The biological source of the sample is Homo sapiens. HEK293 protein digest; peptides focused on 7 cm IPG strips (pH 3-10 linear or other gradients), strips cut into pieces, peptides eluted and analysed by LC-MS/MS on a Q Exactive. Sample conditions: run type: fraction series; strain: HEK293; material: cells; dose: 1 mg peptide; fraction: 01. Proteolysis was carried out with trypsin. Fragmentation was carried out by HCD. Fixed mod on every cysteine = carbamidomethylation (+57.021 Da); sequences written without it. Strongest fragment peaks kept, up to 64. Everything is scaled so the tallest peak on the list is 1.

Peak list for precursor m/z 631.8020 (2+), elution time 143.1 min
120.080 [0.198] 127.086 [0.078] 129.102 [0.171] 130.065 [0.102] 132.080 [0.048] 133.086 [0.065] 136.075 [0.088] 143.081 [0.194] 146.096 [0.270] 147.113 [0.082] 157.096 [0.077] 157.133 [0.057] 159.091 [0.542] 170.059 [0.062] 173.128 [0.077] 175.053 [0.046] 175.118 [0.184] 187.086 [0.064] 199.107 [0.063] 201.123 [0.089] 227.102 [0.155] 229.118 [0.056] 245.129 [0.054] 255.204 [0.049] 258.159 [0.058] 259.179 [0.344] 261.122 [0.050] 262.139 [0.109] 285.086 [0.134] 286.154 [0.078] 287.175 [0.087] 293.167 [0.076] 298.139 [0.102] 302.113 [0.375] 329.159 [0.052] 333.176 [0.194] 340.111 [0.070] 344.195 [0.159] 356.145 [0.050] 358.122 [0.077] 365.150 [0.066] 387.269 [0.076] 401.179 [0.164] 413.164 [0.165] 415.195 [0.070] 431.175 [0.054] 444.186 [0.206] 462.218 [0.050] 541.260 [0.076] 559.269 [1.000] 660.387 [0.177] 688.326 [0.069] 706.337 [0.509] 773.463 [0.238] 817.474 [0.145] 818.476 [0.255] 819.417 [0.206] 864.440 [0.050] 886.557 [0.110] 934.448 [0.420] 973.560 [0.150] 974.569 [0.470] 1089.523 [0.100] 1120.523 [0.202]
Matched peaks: y1 at 147.11; y2 at 262.14; y3 at 333.18; y4 at 462.22; y5 at 559.27; y6 at 706.34; y7 at 819.42; y8 at 934.45; y9 at 1120.52; b1 at 143.08; b2 at 329.16; b3 at 444.19; y1-H2O at 129.10; y5-H2O at 541.26; y6-H2O at 688.33; int. PE-CO at 199.11; int. DL-CO at 201.12; int. PE at 227.10; int. DL at 229.12; int. FP at 245.13; int. PEA at 298.14; int. WD at 302.11; int. PEAD at 413.16; int. WDL at 415.20; imm. F at 120.08; imm. W at 159.09
Candidates:
#1 [+43.0058]-VWDLFPEADK: secure
Chemical formula: C59H83N13O18
Mass error: -6.7 ppm
Precursor neutral mass: 1261.589 Da